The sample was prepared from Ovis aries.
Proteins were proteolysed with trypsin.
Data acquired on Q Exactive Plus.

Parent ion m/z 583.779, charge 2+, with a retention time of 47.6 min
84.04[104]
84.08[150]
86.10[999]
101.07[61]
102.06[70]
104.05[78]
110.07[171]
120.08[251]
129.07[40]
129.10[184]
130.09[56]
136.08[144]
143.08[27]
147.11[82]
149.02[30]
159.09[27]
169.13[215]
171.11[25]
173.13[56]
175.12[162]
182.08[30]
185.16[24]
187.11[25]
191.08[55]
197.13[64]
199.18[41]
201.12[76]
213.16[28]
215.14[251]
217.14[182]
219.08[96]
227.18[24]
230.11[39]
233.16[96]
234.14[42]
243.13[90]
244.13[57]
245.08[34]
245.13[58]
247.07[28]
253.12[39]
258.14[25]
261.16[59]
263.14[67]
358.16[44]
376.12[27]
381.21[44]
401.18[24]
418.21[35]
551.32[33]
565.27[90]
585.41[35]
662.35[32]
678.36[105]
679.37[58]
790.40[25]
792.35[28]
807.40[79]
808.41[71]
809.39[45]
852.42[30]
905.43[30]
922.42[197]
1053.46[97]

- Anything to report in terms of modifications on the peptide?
  No, there is none to report.

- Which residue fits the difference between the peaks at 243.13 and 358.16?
  The distance between the peaks is 115.03, which fits the residue mass of aspartate (D), 115.03.

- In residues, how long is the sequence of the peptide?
  Number of residues: 9.

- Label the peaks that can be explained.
  175.12 [y1 +R]; 678.36 [y5]; 809.39 [y6 +M]; 1053.46 [y8 +ED]; 243.13 [b2 +IE]; 358.16 [b3 +D]; 215.14 [a2]; 376.12 [int(EDM)]; 84.04 [imm(E-H2O)]; 86.10 [imm(L/I)]; 102.06 [imm(E)]; 104.05 [imm(M)]; 120.08 [imm(F)]

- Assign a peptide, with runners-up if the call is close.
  {"IEDMFNEIR": "99%"}